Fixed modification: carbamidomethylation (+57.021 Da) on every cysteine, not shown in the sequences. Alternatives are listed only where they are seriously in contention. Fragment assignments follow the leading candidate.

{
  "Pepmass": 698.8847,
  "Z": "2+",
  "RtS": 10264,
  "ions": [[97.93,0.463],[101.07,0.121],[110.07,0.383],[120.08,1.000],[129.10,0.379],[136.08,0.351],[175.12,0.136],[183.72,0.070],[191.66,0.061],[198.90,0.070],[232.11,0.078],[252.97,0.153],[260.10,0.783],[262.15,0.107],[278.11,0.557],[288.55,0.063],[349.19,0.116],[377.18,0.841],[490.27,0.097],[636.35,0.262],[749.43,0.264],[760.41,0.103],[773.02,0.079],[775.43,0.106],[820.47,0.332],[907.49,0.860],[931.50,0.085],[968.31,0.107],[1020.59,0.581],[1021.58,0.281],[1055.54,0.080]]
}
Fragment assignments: 175.12: y1 +R, 262.15: y2 +S, 636.35: y5 +NFI, 749.43: y6 +I, 820.47: y7 +A, 907.49: y8 +S, 1020.59: y9 +L, 278.11: b2 +[Carbamyl]-SF, 377.18: b3 +V, 490.27: b4 +L, 260.10: b2-H2O, 349.19: a3, 120.08: imm(F)
ID: [Carbamyl]-SFVLSAINFISR
Est. probability: 90%
Modified residues: carbamylation on the N-terminus
Calculated monoisotopic mass: 1395.7510 Da
Explained intensity: 66%
Bond coverage: 8 of 11
From protein: Transmembrane protein 33 (NEMVEDRAFT_v1g107256, A7S746)
Residues the ladder does not order: S1-F2, N8-I10

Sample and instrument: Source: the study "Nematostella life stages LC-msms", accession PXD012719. Sample from Nematostella vectensis. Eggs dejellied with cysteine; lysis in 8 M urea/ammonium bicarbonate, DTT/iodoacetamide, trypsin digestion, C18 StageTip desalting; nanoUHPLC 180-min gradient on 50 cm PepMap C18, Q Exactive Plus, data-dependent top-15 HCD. The digest was prepared with trypsin. These are HCD spectra.